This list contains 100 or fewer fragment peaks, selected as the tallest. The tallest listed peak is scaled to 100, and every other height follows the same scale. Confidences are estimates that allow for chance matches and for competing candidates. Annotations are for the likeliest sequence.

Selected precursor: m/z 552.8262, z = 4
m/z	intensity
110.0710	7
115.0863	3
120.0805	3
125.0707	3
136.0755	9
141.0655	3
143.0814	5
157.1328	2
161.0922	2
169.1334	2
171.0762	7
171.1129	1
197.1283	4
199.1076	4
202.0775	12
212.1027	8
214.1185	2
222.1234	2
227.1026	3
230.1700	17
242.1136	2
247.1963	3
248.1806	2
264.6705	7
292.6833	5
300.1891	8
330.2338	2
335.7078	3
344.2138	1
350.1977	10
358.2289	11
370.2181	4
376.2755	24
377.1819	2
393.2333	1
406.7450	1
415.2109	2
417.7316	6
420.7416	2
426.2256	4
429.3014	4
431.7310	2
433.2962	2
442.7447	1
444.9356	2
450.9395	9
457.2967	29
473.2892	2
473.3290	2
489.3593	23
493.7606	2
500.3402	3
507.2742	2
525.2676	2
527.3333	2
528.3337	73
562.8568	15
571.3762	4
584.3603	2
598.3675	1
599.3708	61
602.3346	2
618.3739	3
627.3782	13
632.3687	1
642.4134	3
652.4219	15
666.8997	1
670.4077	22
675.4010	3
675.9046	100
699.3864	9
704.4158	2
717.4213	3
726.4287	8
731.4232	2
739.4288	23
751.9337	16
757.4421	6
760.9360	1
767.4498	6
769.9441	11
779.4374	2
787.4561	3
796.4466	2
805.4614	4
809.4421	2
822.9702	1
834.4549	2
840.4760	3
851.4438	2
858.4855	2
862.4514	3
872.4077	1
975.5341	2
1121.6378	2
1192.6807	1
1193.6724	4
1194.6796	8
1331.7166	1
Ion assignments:
| m/z | ion |
|---|---|
| 376.2755 | y1 |
| 489.3593 | y2 |
| 652.4219 | y3 |
| 767.4498 | y4 |
| 562.8568 | y5 2+ |
| 627.3782 | y6 2+ |
| 675.9046 | y7 2+ |
| 450.9395 | y7 3+ |
| 726.4287 | y8 2+ |
| 769.9441 | y9 2+ |
| 805.4614 | y10 2+ |
| 358.2289 | b2 |
| 457.2967 | b3 |
| 528.3337 | b4 |
| 599.3708 | b5 |
| 670.4077 | b6 |
| 757.4421 | b7 |
| 858.4855 | b8 |
| 618.3739 | y6-H2O 2+ |
| 666.8997 | y7-H2O 2+ |
| 717.4213 | y8-H2O 2+ |
| 760.9360 | y9-H2O 2+ |
| 739.4288 | b7-H2O |
| 840.4760 | b8-H2O |
| 330.2338 | a2 |
| 429.3014 | a3 |
| 500.3402 | a4 |
| 571.3762 | a5 |
| 642.4134 | a6 |
| 115.0863 | AA-CO internal |
| 143.0814 | AA internal |
| 171.1129 | AV internal |
| 199.1076 | TP internal |
| 214.1185 | AAA internal |
| 227.1026 | PE internal |
| 473.2892 | K(tmt)D internal |
| 584.3603 | PEK(tmt) internal |
| 602.3346 | EK(tmt)D internal |
| 699.3864 | PEK(tmt)D internal |
| 862.4514 | PEK(tmt)DY internal |
| 975.5341 | PEK(tmt)DYL internal |
| 136.0755 | Y immonium |
| 230.1700 | tag ion |
Proposed peptide: (tmt)-GAVAAASTPEK(tmt)DYLK(tmt) [secure, 99%]
Mods: a TMT 6/10/11-plex tag on the N-terminus, a TMT 6/10/11-plex tag on K11 and a TMT 6/10/11-plex tag on K15
Monoisotopic mass: 2207.2770 Da
Precursor mass error: -0.6 ppm
Intensity explained: 74%
Precursor neutral mass: 2207.276 Da
Peptide ends: one end was not made by the enzyme
Order taken from the database: G1-A2

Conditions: The biological source of the sample is Chryseobacterium sp. P567. The sample: strain: WX1; material: cells; time: 24 h; medium: doxycycline degradation medium. Peptides were produced with trypsin as the protease. Acquired on Orbitrap Exploris 480 with HCD.